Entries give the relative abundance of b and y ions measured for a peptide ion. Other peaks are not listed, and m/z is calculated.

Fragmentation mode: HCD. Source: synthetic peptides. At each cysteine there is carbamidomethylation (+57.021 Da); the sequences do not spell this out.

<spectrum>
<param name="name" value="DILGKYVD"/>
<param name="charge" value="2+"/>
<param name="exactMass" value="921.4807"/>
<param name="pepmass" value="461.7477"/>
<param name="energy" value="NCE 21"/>
<msms>
<ion MZ="134.045" i="84" annotation="y1"/>
<ion MZ="229.118" i="463" annotation="b2"/>
<ion MZ="233.113" i="17" annotation="y2"/>
<ion MZ="342.202" i="68" annotation="b3"/>
<ion MZ="347.692" i="136" annotation="y6²⁺"/>
<ion MZ="395.229" i="4" annotation="b7²⁺"/>
<ion MZ="396.177" i="14" annotation="y3"/>
<ion MZ="399.224" i="6" annotation="b4"/>
<ion MZ="404.234" i="9" annotation="y7²⁺"/>
<ion MZ="524.271" i="21" annotation="y4"/>
<ion MZ="527.319" i="13" annotation="b5"/>
<ion MZ="581.293" i="436" annotation="y5"/>
<ion MZ="690.382" i="76" annotation="b6"/>
<ion MZ="694.377" i="1000" annotation="y6"/>
<ion MZ="789.451" i="79" annotation="b7"/>
</msms>
</spectrum>

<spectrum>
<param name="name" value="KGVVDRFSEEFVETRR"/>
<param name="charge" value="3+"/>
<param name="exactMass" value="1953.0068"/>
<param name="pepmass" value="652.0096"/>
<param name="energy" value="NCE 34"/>
<msms>
<ion MZ="175.119" i="1000" annotation="y1"/>
<ion MZ="186.124" i="59" annotation="b2"/>
<ion MZ="216.638" i="255" annotation="y3²⁺"/>
<ion MZ="281.159" i="28" annotation="y4²⁺"/>
<ion MZ="285.192" i="52" annotation="b3"/>
<ion MZ="330.693" i="67" annotation="y5²⁺"/>
<ion MZ="384.261" i="33" annotation="b4"/>
<ion MZ="404.227" i="344" annotation="y6²⁺"/>
<ion MZ="432.268" i="102" annotation="y3"/>
<ion MZ="445.248" i="31" annotation="b8²⁺"/>
<ion MZ="468.749" i="196" annotation="y7²⁺"/>
<ion MZ="499.287" i="89" annotation="b5"/>
<ion MZ="561.310" i="137" annotation="y4"/>
<ion MZ="574.291" i="146" annotation="b10²⁺"/>
<ion MZ="576.786" i="38" annotation="y9²⁺"/>
<ion MZ="647.825" i="81" annotation="b11²⁺"/>
<ion MZ="650.320" i="99" annotation="y10²⁺"/>
<ion MZ="660.379" i="106" annotation="y5"/>
<ion MZ="697.359" i="52" annotation="b12²⁺"/>
<ion MZ="728.371" i="172" annotation="y11²⁺"/>
<ion MZ="807.447" i="70" annotation="y6"/>
<ion MZ="835.418" i="170" annotation="y13²⁺"/>
<ion MZ="884.952" i="53" annotation="y14²⁺"/>
<ion MZ="890.455" i="180" annotation="b15²⁺"/>
<ion MZ="913.463" i="165" annotation="y15²⁺"/>
<ion MZ="1018.532" i="71" annotation="b9"/>
<ion MZ="1147.574" i="66" annotation="b10"/>
</msms>
</spectrum>

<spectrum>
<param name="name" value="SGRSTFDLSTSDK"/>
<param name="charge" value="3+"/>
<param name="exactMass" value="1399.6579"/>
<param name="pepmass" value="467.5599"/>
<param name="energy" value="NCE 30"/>
<msms>
<ion MZ="145.061" i="7" annotation="b2"/>
<ion MZ="147.113" i="111" annotation="y1"/>
<ion MZ="225.613" i="8" annotation="y4²⁺"/>
<ion MZ="262.140" i="130" annotation="y2"/>
<ion MZ="269.129" i="12" annotation="y5²⁺"/>
<ion MZ="301.162" i="41" annotation="b3"/>
<ion MZ="318.659" i="23" annotation="b6²⁺"/>
<ion MZ="325.671" i="10" annotation="y6²⁺"/>
<ion MZ="349.172" i="242" annotation="y3"/>
<ion MZ="376.172" i="188" annotation="b7²⁺"/>
<ion MZ="388.194" i="35" annotation="b4"/>
<ion MZ="450.219" i="353" annotation="y4"/>
<ion MZ="476.230" i="9" annotation="b9²⁺"/>
<ion MZ="489.242" i="268" annotation="b5"/>
<ion MZ="537.251" i="882" annotation="y5"/>
<ion MZ="636.310" i="194" annotation="b6"/>
<ion MZ="650.336" i="240" annotation="y6"/>
<ion MZ="657.320" i="39" annotation="y12²⁺"/>
<ion MZ="751.337" i="1000" annotation="b7"/>
<ion MZ="765.362" i="258" annotation="y7"/>
<ion MZ="864.421" i="82" annotation="b8"/>
<ion MZ="912.431" i="22" annotation="y8"/>
</msms>
</spectrum>

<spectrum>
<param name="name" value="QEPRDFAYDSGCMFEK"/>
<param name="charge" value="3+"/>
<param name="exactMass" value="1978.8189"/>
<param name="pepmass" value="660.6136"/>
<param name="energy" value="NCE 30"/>
<msms>
<ion MZ="147.113" i="282" annotation="y1"/>
<ion MZ="258.108" i="204" annotation="b2"/>
<ion MZ="276.155" i="166" annotation="y2"/>
<ion MZ="357.651" i="26" annotation="y5²⁺"/>
<ion MZ="387.182" i="37" annotation="b6²⁺"/>
<ion MZ="422.701" i="78" annotation="b7²⁺"/>
<ion MZ="423.224" i="263" annotation="y3"/>
<ion MZ="429.678" i="42" annotation="y7²⁺"/>
<ion MZ="554.264" i="190" annotation="y4"/>
<ion MZ="568.723" i="39" annotation="y9²⁺"/>
<ion MZ="626.289" i="34" annotation="b5"/>
<ion MZ="714.295" i="203" annotation="y5"/>
<ion MZ="771.316" i="547" annotation="y6"/>
<ion MZ="773.358" i="107" annotation="b6"/>
<ion MZ="844.395" i="527" annotation="b7"/>
<ion MZ="858.348" i="791" annotation="y7"/>
<ion MZ="861.866" i="1000" annotation="y14²⁺"/>
<ion MZ="973.375" i="808" annotation="y8"/>
<ion MZ="1007.458" i="69" annotation="b8"/>
<ion MZ="1122.485" i="35" annotation="b9"/>
<ion MZ="1136.439" i="266" annotation="y9"/>
<ion MZ="1207.476" i="34" annotation="y10"/>
</msms>
</spectrum>

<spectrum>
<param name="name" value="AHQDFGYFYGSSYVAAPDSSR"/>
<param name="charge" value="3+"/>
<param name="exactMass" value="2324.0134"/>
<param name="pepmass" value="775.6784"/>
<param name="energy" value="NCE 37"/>
<msms>
<ion MZ="175.119" i="197" annotation="y1"/>
<ion MZ="209.103" i="187" annotation="b2"/>
<ion MZ="262.151" i="41" annotation="y2"/>
<ion MZ="281.135" i="108" annotation="y5²⁺"/>
<ion MZ="316.654" i="14" annotation="y6²⁺"/>
<ion MZ="337.162" i="119" annotation="b3"/>
<ion MZ="349.183" i="578" annotation="y3"/>
<ion MZ="410.175" i="30" annotation="b7²⁺"/>
<ion MZ="452.189" i="118" annotation="b4"/>
<ion MZ="464.210" i="92" annotation="y4"/>
<ion MZ="483.709" i="38" annotation="b8²⁺"/>
<ion MZ="561.263" i="620" annotation="y5"/>
<ion MZ="565.241" i="26" annotation="b9²⁺"/>
<ion MZ="593.751" i="15" annotation="b10²⁺"/>
<ion MZ="599.257" i="92" annotation="b5"/>
<ion MZ="632.300" i="502" annotation="y6"/>
<ion MZ="656.279" i="195" annotation="b6"/>
<ion MZ="703.337" i="1000" annotation="y7"/>
<ion MZ="802.405" i="473" annotation="y8"/>
<ion MZ="819.342" i="441" annotation="b7"/>
<ion MZ="965.469" i="173" annotation="y9"/>
<ion MZ="966.410" i="445" annotation="b8"/>
<ion MZ="1052.501" i="84" annotation="y10"/>
<ion MZ="1129.474" i="63" annotation="b9"/>
<ion MZ="1139.533" i="38" annotation="y11"/>
<ion MZ="1186.495" i="43" annotation="b10"/>
<ion MZ="1196.554" i="87" annotation="y12"/>
<ion MZ="1273.527" i="11" annotation="b11"/>
<ion MZ="1359.618" i="24" annotation="y13"/>
<ion MZ="1360.559" i="30" annotation="b12"/>
</msms>
</spectrum>

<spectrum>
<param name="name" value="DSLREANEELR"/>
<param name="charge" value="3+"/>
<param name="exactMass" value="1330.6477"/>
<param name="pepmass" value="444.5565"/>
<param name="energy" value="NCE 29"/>
<msms>
<ion MZ="144.605" i="4" annotation="y2²⁺"/>
<ion MZ="175.119" i="323" annotation="y1"/>
<ion MZ="203.066" i="181" annotation="b2"/>
<ion MZ="236.629" i="12" annotation="b4²⁺"/>
<ion MZ="273.648" i="4" annotation="y4²⁺"/>
<ion MZ="288.203" i="750" annotation="y2"/>
<ion MZ="301.151" i="30" annotation="b5²⁺"/>
<ion MZ="330.669" i="9" annotation="y5²⁺"/>
<ion MZ="336.669" i="28" annotation="b6²⁺"/>
<ion MZ="393.691" i="9" annotation="b7²⁺"/>
<ion MZ="417.246" i="439" annotation="y3"/>
<ion MZ="458.212" i="18" annotation="b8²⁺"/>
<ion MZ="472.251" i="72" annotation="b4"/>
<ion MZ="508.760" i="338" annotation="y8²⁺"/>
<ion MZ="546.288" i="422" annotation="y4"/>
<ion MZ="565.302" i="1000" annotation="y9²⁺"/>
<ion MZ="601.294" i="178" annotation="b5"/>
<ion MZ="608.818" i="222" annotation="y10²⁺"/>
<ion MZ="660.331" i="233" annotation="y5"/>
<ion MZ="672.331" i="217" annotation="b6"/>
<ion MZ="731.368" i="39" annotation="y6"/>
<ion MZ="786.374" i="154" annotation="b7"/>
<ion MZ="860.411" i="33" annotation="y7"/>
<ion MZ="915.417" i="30" annotation="b8"/>
</msms>
</spectrum>

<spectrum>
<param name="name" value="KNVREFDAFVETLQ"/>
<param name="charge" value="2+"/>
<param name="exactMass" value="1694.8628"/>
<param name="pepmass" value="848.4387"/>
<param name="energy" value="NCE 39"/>
<msms>
<ion MZ="147.076" i="1000" annotation="y1"/>
<ion MZ="260.160" i="313" annotation="y2"/>
<ion MZ="342.214" i="28" annotation="b3"/>
<ion MZ="361.208" i="32" annotation="y3"/>
<ion MZ="445.230" i="127" annotation="b7²⁺"/>
<ion MZ="480.749" i="238" annotation="b8²⁺"/>
<ion MZ="498.315" i="97" annotation="b4"/>
<ion MZ="554.283" i="326" annotation="b9²⁺"/>
<ion MZ="603.817" i="79" annotation="b10²⁺"/>
<ion MZ="627.357" i="57" annotation="b5"/>
<ion MZ="668.338" i="38" annotation="b11²⁺"/>
<ion MZ="774.426" i="67" annotation="b6"/>
<ion MZ="889.453" i="680" annotation="b7"/>
<ion MZ="960.490" i="352" annotation="b8"/>
<ion MZ="1107.558" i="446" annotation="b9"/>
<ion MZ="1206.627" i="67" annotation="b10"/>
<ion MZ="1335.669" i="88" annotation="b11"/>
</msms>
</spectrum>

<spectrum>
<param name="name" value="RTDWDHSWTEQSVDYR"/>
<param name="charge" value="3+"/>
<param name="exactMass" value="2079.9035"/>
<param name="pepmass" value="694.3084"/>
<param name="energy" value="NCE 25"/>
<msms>
<ion MZ="175.119" i="47" annotation="y1"/>
<ion MZ="258.156" i="9" annotation="b2"/>
<ion MZ="338.182" i="1000" annotation="y2"/>
<ion MZ="373.183" i="121" annotation="b3"/>
<ion MZ="384.188" i="18" annotation="y6²⁺"/>
<ion MZ="406.178" i="329" annotation="b6²⁺"/>
<ion MZ="449.694" i="491" annotation="b7²⁺"/>
<ion MZ="453.209" i="66" annotation="y3"/>
<ion MZ="499.233" i="13" annotation="y8²⁺"/>
<ion MZ="542.733" i="199" annotation="b8²⁺"/>
<ion MZ="552.278" i="69" annotation="y4"/>
<ion MZ="559.262" i="28" annotation="b4"/>
<ion MZ="592.273" i="30" annotation="y9²⁺"/>
<ion MZ="593.257" i="164" annotation="b9²⁺"/>
<ion MZ="639.310" i="207" annotation="y5"/>
<ion MZ="657.779" i="209" annotation="b10²⁺"/>
<ion MZ="674.289" i="258" annotation="b5"/>
<ion MZ="704.318" i="92" annotation="y11²⁺"/>
<ion MZ="721.808" i="209" annotation="b11²⁺"/>
<ion MZ="761.831" i="12" annotation="y12²⁺"/>
<ion MZ="765.324" i="90" annotation="b12²⁺"/>
<ion MZ="767.368" i="198" annotation="y6"/>
<ion MZ="811.348" i="158" annotation="b6"/>
<ion MZ="814.858" i="22" annotation="b13²⁺"/>
<ion MZ="854.871" i="62" annotation="y13²⁺"/>
<ion MZ="872.372" i="718" annotation="b14²⁺"/>
<ion MZ="896.411" i="205" annotation="y7"/>
<ion MZ="898.380" i="117" annotation="b7"/>
<ion MZ="953.903" i="13" annotation="b15²⁺"/>
<ion MZ="962.908" i="14" annotation="y15²⁺"/>
<ion MZ="997.458" i="361" annotation="y8"/>
<ion MZ="1084.459" i="40" annotation="b8"/>
<ion MZ="1183.538" i="131" annotation="y9"/>
<ion MZ="1185.507" i="24" annotation="b9"/>
<ion MZ="1270.570" i="95" annotation="y10"/>
<ion MZ="1314.550" i="20" annotation="b10"/>
</msms>
</spectrum>

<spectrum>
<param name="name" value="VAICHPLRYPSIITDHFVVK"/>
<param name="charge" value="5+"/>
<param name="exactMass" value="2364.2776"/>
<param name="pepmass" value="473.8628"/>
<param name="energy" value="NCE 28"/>
<msms>
<ion MZ="147.113" i="221" annotation="y1"/>
<ion MZ="171.113" i="235" annotation="b2"/>
<ion MZ="173.128" i="95" annotation="y3²⁺"/>
<ion MZ="246.181" i="104" annotation="y2"/>
<ion MZ="315.192" i="103" annotation="y5²⁺"/>
<ion MZ="345.250" i="73" annotation="y3"/>
<ion MZ="423.229" i="92" annotation="y7²⁺"/>
<ion MZ="474.266" i="1000" annotation="b8²⁺"/>
<ion MZ="479.771" i="81" annotation="y8²⁺"/>
<ion MZ="492.318" i="114" annotation="y4"/>
<ion MZ="555.797" i="36" annotation="b9²⁺"/>
<ion MZ="595.673" i="391" annotation="y15³⁺"/>
<ion MZ="625.330" i="31" annotation="b16³⁺"/>
<ion MZ="628.356" i="44" annotation="y11²⁺"/>
<ion MZ="629.377" i="105" annotation="y5"/>
<ion MZ="641.360" i="435" annotation="y16³⁺"/>
<ion MZ="647.840" i="72" annotation="b11²⁺"/>
<ion MZ="674.352" i="139" annotation="b17³⁺"/>
<ion MZ="694.703" i="464" annotation="y17³⁺"/>
<ion MZ="744.404" i="42" annotation="y6"/>
<ion MZ="845.452" i="188" annotation="y7"/>
<ion MZ="893.007" i="232" annotation="y15²⁺"/>
<ion MZ="958.536" i="58" annotation="y8"/>
</msms>
</spectrum>

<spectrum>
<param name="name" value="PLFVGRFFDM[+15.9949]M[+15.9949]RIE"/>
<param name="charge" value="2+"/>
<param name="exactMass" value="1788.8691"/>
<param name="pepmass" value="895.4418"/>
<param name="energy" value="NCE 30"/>
<msms>
<ion MZ="148.060" i="24" annotation="y1"/>
<ion MZ="211.144" i="237" annotation="b2"/>
<ion MZ="261.145" i="47" annotation="y2"/>
<ion MZ="358.213" i="234" annotation="b3"/>
<ion MZ="417.246" i="90" annotation="y3"/>
<ion MZ="457.281" i="55" annotation="b4"/>
<ion MZ="564.281" i="38" annotation="y4"/>
<ion MZ="670.404" i="100" annotation="b6"/>
<ion MZ="711.316" i="480" annotation="y5"/>
<ion MZ="716.839" i="26" annotation="y11²⁺"/>
<ion MZ="765.373" i="146" annotation="b12²⁺"/>
<ion MZ="821.915" i="78" annotation="b13²⁺"/>
<ion MZ="846.915" i="26" annotation="y13²⁺"/>
<ion MZ="964.540" i="52" annotation="b8"/>
<ion MZ="1079.567" i="1000" annotation="b9"/>
</msms>
</spectrum>

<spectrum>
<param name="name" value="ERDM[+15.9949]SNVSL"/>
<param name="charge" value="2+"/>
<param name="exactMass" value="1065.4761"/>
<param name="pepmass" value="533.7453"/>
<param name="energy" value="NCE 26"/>
<msms>
<ion MZ="132.102" i="203" annotation="y1"/>
<ion MZ="219.134" i="872" annotation="y2"/>
<ion MZ="286.151" i="12" annotation="b2"/>
<ion MZ="318.126" i="4" annotation="b5²⁺"/>
<ion MZ="318.202" i="31" annotation="y3"/>
<ion MZ="375.148" i="122" annotation="b6²⁺"/>
<ion MZ="401.178" i="6" annotation="b3"/>
<ion MZ="424.682" i="333" annotation="b7²⁺"/>
<ion MZ="432.245" i="5" annotation="y4"/>
<ion MZ="468.198" i="326" annotation="b8²⁺"/>
<ion MZ="548.213" i="34" annotation="b4"/>
<ion MZ="635.245" i="39" annotation="b5"/>
<ion MZ="749.288" i="388" annotation="b6"/>
<ion MZ="848.357" i="1000" annotation="b7"/>
<ion MZ="935.389" i="222" annotation="b8"/>
</msms>
</spectrum>